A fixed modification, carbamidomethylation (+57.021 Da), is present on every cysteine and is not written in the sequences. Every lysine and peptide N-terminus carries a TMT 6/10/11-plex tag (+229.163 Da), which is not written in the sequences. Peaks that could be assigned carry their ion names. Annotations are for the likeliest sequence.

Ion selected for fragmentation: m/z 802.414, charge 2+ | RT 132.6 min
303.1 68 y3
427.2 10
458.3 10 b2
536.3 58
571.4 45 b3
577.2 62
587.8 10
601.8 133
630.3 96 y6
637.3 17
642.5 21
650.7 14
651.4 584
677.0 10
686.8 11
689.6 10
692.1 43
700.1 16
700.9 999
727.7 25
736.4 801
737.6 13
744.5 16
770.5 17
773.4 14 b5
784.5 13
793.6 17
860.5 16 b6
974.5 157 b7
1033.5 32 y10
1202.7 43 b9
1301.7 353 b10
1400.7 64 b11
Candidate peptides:
  DLISDSNPMVVAN (secure, 99%)
PTMs: only the fixed ones
Elemental formula: C65[13C]4H115N16[15N]O24S
Calculated monoisotopic mass: 1602.8126 Da
Matched intensity: 24%
Cleavages seen: 8 of 12
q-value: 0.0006
Precursor neutral mass: 1602.813 Da
Peptide ends: one end was not made by the enzyme
Residues the ladder does not order: D1-L2, S4-D5, P8-M9, A12-N13

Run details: The biological material was derived from Homo sapiens. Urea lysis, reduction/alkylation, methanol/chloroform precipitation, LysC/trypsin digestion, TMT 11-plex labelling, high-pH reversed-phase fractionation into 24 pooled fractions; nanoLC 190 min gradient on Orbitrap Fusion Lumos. The sample: run type: fraction series; strain: Jurkat; material: cells; health: T-cell acute lymphoblastic leukemia cell line; time: 4 hours; tmt channels: vehicle (DMSO) x3, ALV1 1 µM, ALV2 1 µM; fraction: 7. The protein sample was treated with trypsin for digestion. Fragmentation by CID; spectra measured on Orbitrap Fusion Lumos. Fragment masses are of low resolution, good to about 0.5 m/z.